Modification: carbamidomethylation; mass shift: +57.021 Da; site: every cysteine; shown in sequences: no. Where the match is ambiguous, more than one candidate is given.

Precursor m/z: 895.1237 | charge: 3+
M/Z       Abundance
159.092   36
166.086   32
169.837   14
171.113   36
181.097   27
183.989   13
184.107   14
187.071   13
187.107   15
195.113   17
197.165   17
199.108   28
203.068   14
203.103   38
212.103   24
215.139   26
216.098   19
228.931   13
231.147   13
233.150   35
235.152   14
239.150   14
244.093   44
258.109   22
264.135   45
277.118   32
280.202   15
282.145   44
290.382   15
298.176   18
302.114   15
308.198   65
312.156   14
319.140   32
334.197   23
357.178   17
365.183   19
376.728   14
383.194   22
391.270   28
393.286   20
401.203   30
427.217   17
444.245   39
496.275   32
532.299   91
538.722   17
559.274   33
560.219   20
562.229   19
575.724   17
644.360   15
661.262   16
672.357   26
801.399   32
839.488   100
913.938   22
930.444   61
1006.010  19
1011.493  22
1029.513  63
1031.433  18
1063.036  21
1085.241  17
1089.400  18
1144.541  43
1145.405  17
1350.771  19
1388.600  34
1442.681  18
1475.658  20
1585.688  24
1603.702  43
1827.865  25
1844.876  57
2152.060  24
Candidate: KLSDDIEEVDEDSQKLPPIPTTTL (99%)
Mods: none
Formula: C116H191N27O45
Calculated mass: 2682.3487 Da
Bond coverage: 13 of 23
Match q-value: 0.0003
Explained peaks:
| m/z | ion |
|---|---|
| 171.11 | int PT-CO |
| 181.10 | int PT-H2O |
| 195.11 | int PP |
| 199.11 | int PT |
| 203.07 | int SD |
| 203.10 | int TT |
| 215.14 | y2-H2O |
| 216.10 | int SQ |
| 233.15 | y2 |
| 308.20 | int LPP |
| 334.20 | y3 |
| 401.20 | b7 2+ |
| 427.22 | b4-NH3 |
| 444.25 | b4 |
| 532.30 | y5 |
| 559.27 | b5 |
| 644.36 | a6 |
| 672.36 | b6 |
| 801.40 | b7 |
| 839.49 | y8 |
| 913.94 | b16-H2O 2+ |
| 930.44 | b8 |
| 1011.49 | b9-H2O |
| 1029.51 | b9 |
| 1144.54 | b10 |
| 1388.60 | b12 |
| 1585.69 | b14-H2O |
| 1603.70 | b14 |
| 1827.87 | b16-NH3 |
| 1844.88 | b16 |
| 2152.06 | b19 |

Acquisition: The biological material was derived from Caenorhabditis elegans. The proteins underwent chymotrypsin digestion.